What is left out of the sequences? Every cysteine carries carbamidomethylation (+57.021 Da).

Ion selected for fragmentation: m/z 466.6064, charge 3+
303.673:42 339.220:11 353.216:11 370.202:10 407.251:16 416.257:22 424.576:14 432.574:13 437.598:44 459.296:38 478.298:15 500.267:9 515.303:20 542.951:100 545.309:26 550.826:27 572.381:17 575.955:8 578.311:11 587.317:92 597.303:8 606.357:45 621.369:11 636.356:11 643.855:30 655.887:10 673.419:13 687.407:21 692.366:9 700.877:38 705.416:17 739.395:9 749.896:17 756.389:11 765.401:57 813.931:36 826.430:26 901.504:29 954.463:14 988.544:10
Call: SPIAKDVDIGALAK (confidence 0.99)
Modifications: none; Matched intensity: 24%; Bonds covered: 7 of 13; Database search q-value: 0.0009; Neutral mass: 1396.797 Da
Peak assignments:
y13³⁺ 437.598
y5 459.296
y10²⁺ 515.303
y11²⁺ 550.826
y6 572.381
y13²⁺ 655.887
y7 687.407
b8 826.430
y9 901.504

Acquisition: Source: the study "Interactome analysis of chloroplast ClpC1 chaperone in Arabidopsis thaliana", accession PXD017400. The biological source of the sample is Arabidopsis thaliana. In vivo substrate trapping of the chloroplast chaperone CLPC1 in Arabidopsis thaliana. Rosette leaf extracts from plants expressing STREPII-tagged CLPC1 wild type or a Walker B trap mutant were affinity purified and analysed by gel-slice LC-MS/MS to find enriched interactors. The sample: material: rosette leaf, StrepTactin affinity eluate. Digestion protease: trypsin. The instrument was Q Exactive.